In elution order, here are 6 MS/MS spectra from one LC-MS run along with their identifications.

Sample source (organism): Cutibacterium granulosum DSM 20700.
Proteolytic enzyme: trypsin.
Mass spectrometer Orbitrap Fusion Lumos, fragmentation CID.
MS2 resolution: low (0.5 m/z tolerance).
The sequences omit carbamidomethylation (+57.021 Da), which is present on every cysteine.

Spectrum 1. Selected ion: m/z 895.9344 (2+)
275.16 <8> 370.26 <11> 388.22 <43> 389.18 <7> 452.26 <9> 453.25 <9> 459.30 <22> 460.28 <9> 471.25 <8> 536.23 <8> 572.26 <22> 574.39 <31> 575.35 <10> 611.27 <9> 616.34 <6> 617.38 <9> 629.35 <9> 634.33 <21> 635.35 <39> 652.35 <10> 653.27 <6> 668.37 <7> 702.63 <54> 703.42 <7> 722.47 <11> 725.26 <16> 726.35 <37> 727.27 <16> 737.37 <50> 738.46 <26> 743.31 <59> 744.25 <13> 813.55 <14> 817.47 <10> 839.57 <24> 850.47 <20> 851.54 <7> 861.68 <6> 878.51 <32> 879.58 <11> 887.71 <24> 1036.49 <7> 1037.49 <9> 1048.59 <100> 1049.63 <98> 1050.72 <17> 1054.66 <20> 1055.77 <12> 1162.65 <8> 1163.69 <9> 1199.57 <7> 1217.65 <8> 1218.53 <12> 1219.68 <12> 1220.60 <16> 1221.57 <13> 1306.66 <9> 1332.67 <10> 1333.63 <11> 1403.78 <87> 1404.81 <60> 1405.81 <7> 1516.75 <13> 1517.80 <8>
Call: TGGGDPSGNPTLYDAIQK 99%
Modified residues: none; Theoretical neutral mass: 1789.8483 Da
Peak identities:
275.16 <8> [y2] 370.26 <11> [y3-H2O] 388.22 <43> [y3 or b5] 389.18 <7> [n/a] 452.26 <9> [n/a] 453.25 <9> [n/a] 459.30 <22> [y4] 460.28 <9> [y4 isotope] 471.25 <8> [n/a] 536.23 <8> [n/a] 572.26 <22> [b7] 574.39 <31> [y5] 575.35 <10> [y5 isotope] 611.27 <9> [b8-H2O] 616.34 <6> [n/a] 617.38 <9> [n/a] 629.35 <9> [b8] 634.33 <21> [n/a] 635.35 <39> [n/a] 652.35 <10> [n/a] 653.27 <6> [n/a] 668.37 <7> [n/a] 702.63 <54> [y13²⁺] 703.42 <7> [n/a] 722.47 <11> [n/a] 725.26 <16> [b9-H2O] 726.35 <37> [n/a] 727.27 <16> [n/a] 737.37 <50> [y6] 738.46 <26> [y6 isotope] 743.31 <59> [b9] 744.25 <13> [b9 isotope] 813.55 <14> [n/a] 817.47 <10> [n/a] 839.57 <24> [n/a] 850.47 <20> [y7] 851.54 <7> [y7 isotope] 861.68 <6> [n/a] 878.51 <32> [n/a] 879.58 <11> [n/a] 887.71 <24> [n/a] 1036.49 <7> [b12-H2O] 1037.49 <9> [b12-NH3] 1048.59 <100> [y9] 1049.63 <98> [n/a] 1050.72 <17> [n/a] 1054.66 <20> [n/a] 1055.77 <12> [n/a] 1162.65 <8> [y10] 1163.69 <9> [n/a] 1199.57 <7> [b13-H2O] 1217.65 <8> [b13] 1218.53 <12> [n/a] 1219.68 <12> [y11] 1220.60 <16> [n/a] 1221.57 <13> [n/a] 1306.66 <9> [y12] 1332.67 <10> [b14] 1333.63 <11> [n/a] 1403.78 <87> [y13] 1404.81 <60> [y13 isotope] 1405.81 <7> [n/a] 1516.75 <13> [b16] 1517.80 <8> [b16 isotope]

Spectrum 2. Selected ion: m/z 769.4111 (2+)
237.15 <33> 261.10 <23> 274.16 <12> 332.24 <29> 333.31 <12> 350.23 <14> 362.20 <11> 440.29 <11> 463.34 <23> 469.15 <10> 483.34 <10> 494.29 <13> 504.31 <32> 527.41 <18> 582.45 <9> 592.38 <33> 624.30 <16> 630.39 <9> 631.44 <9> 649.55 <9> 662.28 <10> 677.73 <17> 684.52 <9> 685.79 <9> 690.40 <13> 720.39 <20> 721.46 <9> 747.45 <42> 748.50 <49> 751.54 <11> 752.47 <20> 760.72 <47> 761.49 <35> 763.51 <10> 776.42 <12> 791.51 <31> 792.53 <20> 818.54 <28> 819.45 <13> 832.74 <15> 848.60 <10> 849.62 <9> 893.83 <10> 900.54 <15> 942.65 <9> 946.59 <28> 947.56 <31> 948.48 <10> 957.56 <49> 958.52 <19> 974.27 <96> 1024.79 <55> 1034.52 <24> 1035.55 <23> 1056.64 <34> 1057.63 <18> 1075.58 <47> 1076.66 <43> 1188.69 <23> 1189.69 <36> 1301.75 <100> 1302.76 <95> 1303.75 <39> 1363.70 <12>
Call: HVLLEQAGWTLDR 99%
Modified residues: none; Theoretical neutral mass: 1536.8049 Da
Peak identities:
237.15 <33> [b2] 261.10 <23> [n/a] 274.16 <12> [n/a] 332.24 <29> [b3-H2O] 333.31 <12> [n/a] 350.23 <14> [b3] 362.20 <11> [n/a] 440.29 <11> [n/a] 463.34 <23> [b4] 469.15 <10> [n/a] 483.34 <10> [n/a] 494.29 <13> [n/a] 504.31 <32> [y4] 527.41 <18> [n/a] 582.45 <9> [n/a] 592.38 <33> [b5] 624.30 <16> [n/a] 630.39 <9> [n/a] 631.44 <9> [n/a] 649.55 <9> [n/a] 662.28 <10> [n/a] 677.73 <17> [n/a] 684.52 <9> [n/a] 685.79 <9> [n/a] 690.40 <13> [y5] 720.39 <20> [b6] 721.46 <9> [b6 isotope] 747.45 <42> [y6] 748.50 <49> [n/a] 751.54 <11> [n/a] 752.47 <20> [n/a] 760.72 <47> [parent-H2O²⁺] 761.49 <35> [n/a] 763.51 <10> [a7] 776.42 <12> [n/a] 791.51 <31> [b7] 792.53 <20> [b7 isotope] 818.54 <28> [y7] 819.45 <13> [y7 isotope] 832.74 <15> [n/a] 848.60 <10> [b8] 849.62 <9> [n/a] 893.83 <10> [n/a] 900.54 <15> [n/a] 942.65 <9> [n/a] 946.59 <28> [y8] 947.56 <31> [n/a] 948.48 <10> [n/a] 957.56 <49> [n/a] 958.52 <19> [n/a] 974.27 <96> [n/a] 1024.79 <55> [n/a] 1034.52 <24> [b9] 1035.55 <23> [n/a] 1056.64 <34> [n/a] 1057.63 <18> [n/a] 1075.58 <47> [y9] 1076.66 <43> [n/a] 1188.69 <23> [y10] 1189.69 <36> [n/a] 1301.75 <100> [y11] 1302.76 <95> [y11 isotope] 1303.75 <39> [n/a] 1363.70 <12> [b12]

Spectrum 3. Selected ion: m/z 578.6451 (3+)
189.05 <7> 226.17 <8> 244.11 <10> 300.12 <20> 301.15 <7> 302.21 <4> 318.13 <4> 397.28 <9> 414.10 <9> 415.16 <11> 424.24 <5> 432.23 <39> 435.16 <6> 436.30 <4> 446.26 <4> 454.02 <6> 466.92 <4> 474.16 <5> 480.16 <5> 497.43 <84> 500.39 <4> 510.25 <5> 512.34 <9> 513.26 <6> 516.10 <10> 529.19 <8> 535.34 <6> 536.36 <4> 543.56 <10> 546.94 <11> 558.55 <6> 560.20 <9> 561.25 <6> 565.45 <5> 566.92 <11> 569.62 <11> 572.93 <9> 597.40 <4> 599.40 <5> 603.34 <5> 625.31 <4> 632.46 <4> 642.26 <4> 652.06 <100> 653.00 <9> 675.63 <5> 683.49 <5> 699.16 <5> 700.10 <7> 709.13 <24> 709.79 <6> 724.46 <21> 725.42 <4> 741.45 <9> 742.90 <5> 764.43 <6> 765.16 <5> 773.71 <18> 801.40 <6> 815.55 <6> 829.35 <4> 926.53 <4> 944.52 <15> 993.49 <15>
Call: STENPLVPAIHEALSR 90%
Modified residues: none; Theoretical neutral mass: 1732.9108 Da
Peak identities:
189.05 <7> [b2] 226.17 <8> [n/a] 244.11 <10> [y2-H2O] 300.12 <20> [b3-H2O] 301.15 <7> [n/a] 302.21 <4> [n/a] 318.13 <4> [b3] 397.28 <9> [n/a] 414.10 <9> [b4-H2O] 415.16 <11> [b4-NH3] 424.24 <5> [n/a] 432.23 <39> [b4] 435.16 <6> [n/a] 436.30 <4> [n/a] 446.26 <4> [n/a] 454.02 <6> [n/a] 466.92 <4> [n/a] 474.16 <5> [n/a] 480.16 <5> [n/a] 497.43 <84> [y9²⁺] 500.39 <4> [n/a] 510.25 <5> [n/a] 512.34 <9> [n/a] 513.26 <6> [n/a] 516.10 <10> [y14³⁺] 529.19 <8> [b5] 535.34 <6> [n/a] 536.36 <4> [n/a] 543.56 <10> [n/a] 546.94 <11> [y10²⁺] 558.55 <6> [n/a] 560.20 <9> [n/a] 561.25 <6> [n/a] 565.45 <5> [n/a] 566.92 <11> [n/a] 569.62 <11> [n/a] 572.93 <9> [parent-H2O³⁺] 597.40 <4> [n/a] 599.40 <5> [n/a] 603.34 <5> [y11²⁺] 625.31 <4> [b6-NH3] 632.46 <4> [n/a] 642.26 <4> [b6] 652.06 <100> [y12²⁺] 653.00 <9> [n/a] 675.63 <5> [n/a] 683.49 <5> [n/a] 699.16 <5> [n/a] 700.10 <7> [n/a] 709.13 <24> [y13²⁺] 709.79 <6> [n/a] 724.46 <21> [b7-NH3] 725.42 <4> [b7-NH3 isotope] 741.45 <9> [b7] 742.90 <5> [n/a] 764.43 <6> [n/a] 765.16 <5> [n/a] 773.71 <18> [y14²⁺] 801.40 <6> [n/a] 815.55 <6> [n/a] 829.35 <4> [n/a] 926.53 <4> [n/a] 944.52 <15> [n/a] 993.49 <15> [y9]

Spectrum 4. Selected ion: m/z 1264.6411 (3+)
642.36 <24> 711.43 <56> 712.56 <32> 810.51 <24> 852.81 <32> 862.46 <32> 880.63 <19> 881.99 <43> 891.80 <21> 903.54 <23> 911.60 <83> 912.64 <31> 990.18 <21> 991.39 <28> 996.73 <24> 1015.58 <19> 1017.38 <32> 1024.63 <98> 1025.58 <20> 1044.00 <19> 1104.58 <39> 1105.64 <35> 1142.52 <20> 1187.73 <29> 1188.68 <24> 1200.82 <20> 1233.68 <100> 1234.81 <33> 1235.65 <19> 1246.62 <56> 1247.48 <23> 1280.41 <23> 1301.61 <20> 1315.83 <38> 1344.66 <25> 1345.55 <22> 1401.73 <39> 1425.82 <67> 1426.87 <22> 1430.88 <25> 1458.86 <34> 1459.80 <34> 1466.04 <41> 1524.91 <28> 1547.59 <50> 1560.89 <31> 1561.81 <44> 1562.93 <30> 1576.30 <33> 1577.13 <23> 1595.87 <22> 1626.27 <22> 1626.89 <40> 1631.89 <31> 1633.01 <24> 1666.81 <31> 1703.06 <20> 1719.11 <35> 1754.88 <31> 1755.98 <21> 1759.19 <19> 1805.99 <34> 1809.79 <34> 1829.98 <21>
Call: KLAEVTGYEIEPADDLIESSSDNGAYITVHSAIKR 99%
Modified residues: none; Theoretical neutral mass: 3790.8901 Da
Peak identities:
642.36 <24> [b6] 711.43 <56> [y6] 712.56 <32> [y6 isotope] 810.51 <24> [y7] 852.81 <32> [n/a] 862.46 <32> [b8] 880.63 <19> [n/a] 881.99 <43> [n/a] 891.80 <21> [n/a] 903.54 <23> [y17²⁺] 911.60 <83> [y8] 912.64 <31> [y8 isotope] 990.18 <21> [n/a] 991.39 <28> [n/a] 996.73 <24> [n/a] 1015.58 <19> [y19-H2O²⁺] 1017.38 <32> [n/a] 1024.63 <98> [y9] 1025.58 <20> [y9 isotope] 1044.00 <19> [n/a] 1104.58 <39> [b10] 1105.64 <35> [n/a] 1142.52 <20> [n/a] 1187.73 <29> [y10] 1188.68 <24> [y10 isotope] 1200.82 <20> [n/a] 1233.68 <100> [b11] 1234.81 <33> [b11 isotope] 1235.65 <19> [n/a] 1246.62 <56> [n/a] 1247.48 <23> [n/a] 1280.41 <23> [y24²⁺] 1301.61 <20> [n/a] 1315.83 <38> [y12] 1344.66 <25> [y25²⁺] 1345.55 <22> [n/a] 1401.73 <39> [b13] 1425.82 <67> [n/a] 1426.87 <22> [n/a] 1430.88 <25> [n/a] 1458.86 <34> [n/a] 1459.80 <34> [n/a] 1466.04 <41> [y27²⁺] 1524.91 <28> [n/a] 1547.59 <50> [y28²⁺] 1560.89 <31> [n/a] 1561.81 <44> [n/a] 1562.93 <30> [n/a] 1576.30 <33> [n/a] 1577.13 <23> [n/a] 1595.87 <22> [n/a] 1626.27 <22> [y30²⁺] 1626.89 <40> [n/a] 1631.89 <31> [y15] 1633.01 <24> [y15 isotope] 1666.81 <31> [n/a] 1703.06 <20> [n/a] 1719.11 <35> [y16] 1754.88 <31> [n/a] 1755.98 <21> [n/a] 1759.19 <19> [n/a] 1805.99 <34> [y17] 1809.79 <34> [b34²⁺] 1829.98 <21> [n/a]

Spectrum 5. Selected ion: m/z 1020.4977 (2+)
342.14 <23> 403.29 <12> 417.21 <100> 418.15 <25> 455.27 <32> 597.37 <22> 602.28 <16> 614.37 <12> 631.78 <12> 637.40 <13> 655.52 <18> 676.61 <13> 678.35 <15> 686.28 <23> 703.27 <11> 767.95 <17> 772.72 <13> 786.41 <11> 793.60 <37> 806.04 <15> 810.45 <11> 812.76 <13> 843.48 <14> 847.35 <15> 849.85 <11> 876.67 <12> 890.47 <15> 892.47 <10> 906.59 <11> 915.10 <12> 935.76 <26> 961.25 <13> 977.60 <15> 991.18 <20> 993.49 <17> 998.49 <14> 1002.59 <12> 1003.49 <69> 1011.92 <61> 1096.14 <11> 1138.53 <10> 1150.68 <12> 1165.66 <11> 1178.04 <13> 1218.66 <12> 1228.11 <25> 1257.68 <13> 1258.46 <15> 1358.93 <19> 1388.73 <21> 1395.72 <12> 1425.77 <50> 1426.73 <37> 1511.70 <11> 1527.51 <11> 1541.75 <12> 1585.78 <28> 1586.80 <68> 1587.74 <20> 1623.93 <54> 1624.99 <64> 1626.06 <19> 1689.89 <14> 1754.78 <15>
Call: IVEIPTPFRGEDAPTPEDG 90%
Modified residues: none; Theoretical neutral mass: 2038.9848 Da
Peak identities:
342.14 <23> [b3] 403.29 <12> [n/a] 417.21 <100> [y4] 418.15 <25> [y4 isotope] 455.27 <32> [b4] 597.37 <22> [y6-H2O] 602.28 <16> [n/a] 614.37 <12> [n/a] 631.78 <12> [n/a] 637.40 <13> [n/a] 655.52 <18> [n/a] 676.61 <13> [n/a] 678.35 <15> [n/a] 686.28 <23> [y7] 703.27 <11> [n/a] 767.95 <17> [n/a] 772.72 <13> [n/a] 786.41 <11> [n/a] 793.60 <37> [y15²⁺] 806.04 <15> [n/a] 810.45 <11> [n/a] 812.76 <13> [n/a] 843.48 <14> [n/a] 847.35 <15> [n/a] 849.85 <11> [y16²⁺] 876.67 <12> [n/a] 890.47 <15> [n/a] 892.47 <10> [n/a] 906.59 <11> [n/a] 915.10 <12> [n/a] 935.76 <26> [n/a] 961.25 <13> [n/a] 977.60 <15> [n/a] 991.18 <20> [n/a] 993.49 <17> [n/a] 998.49 <14> [n/a] 1002.59 <12> [n/a] 1003.49 <69> [n/a] 1011.92 <61> [parent-H2O²⁺] 1096.14 <11> [n/a] 1138.53 <10> [n/a] 1150.68 <12> [n/a] 1165.66 <11> [n/a] 1178.04 <13> [n/a] 1218.66 <12> [n/a] 1228.11 <25> [n/a] 1257.68 <13> [n/a] 1258.46 <15> [n/a] 1358.93 <19> [n/a] 1388.73 <21> [n/a] 1395.72 <12> [n/a] 1425.77 <50> [b13] 1426.73 <37> [b13 isotope] 1511.70 <11> [n/a] 1527.51 <11> [n/a] 1541.75 <12> [n/a] 1585.78 <28> [y15] 1586.80 <68> [n/a] 1587.74 <20> [n/a] 1623.93 <54> [b15] 1624.99 <64> [b15 isotope] 1626.06 <19> [n/a] 1689.89 <14> [n/a] 1754.78 <15> [n/a]

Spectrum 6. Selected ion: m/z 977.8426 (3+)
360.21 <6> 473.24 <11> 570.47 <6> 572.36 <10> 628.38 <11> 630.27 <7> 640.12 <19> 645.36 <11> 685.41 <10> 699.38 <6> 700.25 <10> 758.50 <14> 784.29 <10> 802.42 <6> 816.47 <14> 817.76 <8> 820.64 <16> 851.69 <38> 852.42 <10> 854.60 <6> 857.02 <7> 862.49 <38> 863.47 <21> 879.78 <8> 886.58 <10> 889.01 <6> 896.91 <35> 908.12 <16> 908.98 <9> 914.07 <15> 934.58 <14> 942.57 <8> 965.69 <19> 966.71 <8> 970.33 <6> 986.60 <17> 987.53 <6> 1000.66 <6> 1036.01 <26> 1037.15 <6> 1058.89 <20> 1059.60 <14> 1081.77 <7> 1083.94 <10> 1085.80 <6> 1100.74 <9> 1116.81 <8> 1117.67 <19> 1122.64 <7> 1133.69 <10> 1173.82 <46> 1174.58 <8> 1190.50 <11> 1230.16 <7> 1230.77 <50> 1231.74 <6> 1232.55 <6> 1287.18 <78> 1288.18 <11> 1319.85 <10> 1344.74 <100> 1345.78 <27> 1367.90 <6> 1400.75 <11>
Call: RENIDAYPYRPNLVLDSVDDLIDLI 99%
Modified residues: none; Theoretical neutral mass: 2930.5026 Da
Peak identities:
360.21 <6> [y3] 473.24 <11> [y4] 570.47 <6> [n/a] 572.36 <10> [n/a] 628.38 <11> [b5] 630.27 <7> [n/a] 640.12 <19> [b10²⁺] 645.36 <11> [n/a] 685.41 <10> [n/a] 699.38 <6> [b6] 700.25 <10> [n/a] 758.50 <14> [n/a] 784.29 <10> [n/a] 802.42 <6> [n/a] 816.47 <14> [y7] 817.76 <8> [n/a] 820.64 <16> [b21³⁺] 851.69 <38> [b14²⁺] 852.42 <10> [n/a] 854.60 <6> [n/a] 857.02 <7> [n/a] 862.49 <38> [b7] 863.47 <21> [b7 isotope] 879.78 <8> [n/a] 886.58 <10> [n/a] 889.01 <6> [n/a] 896.91 <35> [n/a] 908.12 <16> [b15²⁺] 908.98 <9> [n/a] 914.07 <15> [n/a] 934.58 <14> [n/a] 942.57 <8> [b8-NH3] 965.69 <19> [b16²⁺] 966.71 <8> [n/a] 970.33 <6> [n/a] 986.60 <17> [n/a] 987.53 <6> [n/a] 1000.66 <6> [n/a] 1036.01 <26> [y18²⁺] 1037.15 <6> [n/a] 1058.89 <20> [b18²⁺] 1059.60 <14> [n/a] 1081.77 <7> [n/a] 1083.94 <10> [n/a] 1085.80 <6> [n/a] 1100.74 <9> [n/a] 1116.81 <8> [n/a] 1117.67 <19> [y10] 1122.64 <7> [b9] 1133.69 <10> [n/a] 1173.82 <46> [b20²⁺] 1174.58 <8> [n/a] 1190.50 <11> [n/a] 1230.16 <7> [b21²⁺] 1230.77 <50> [y11] 1231.74 <6> [y11 isotope] 1232.55 <6> [n/a] 1287.18 <78> [n/a] 1288.18 <11> [n/a] 1319.85 <10> [n/a] 1344.74 <100> [n/a] 1345.78 <27> [n/a] 1367.90 <6> [n/a] 1400.75 <11> [b24²⁺]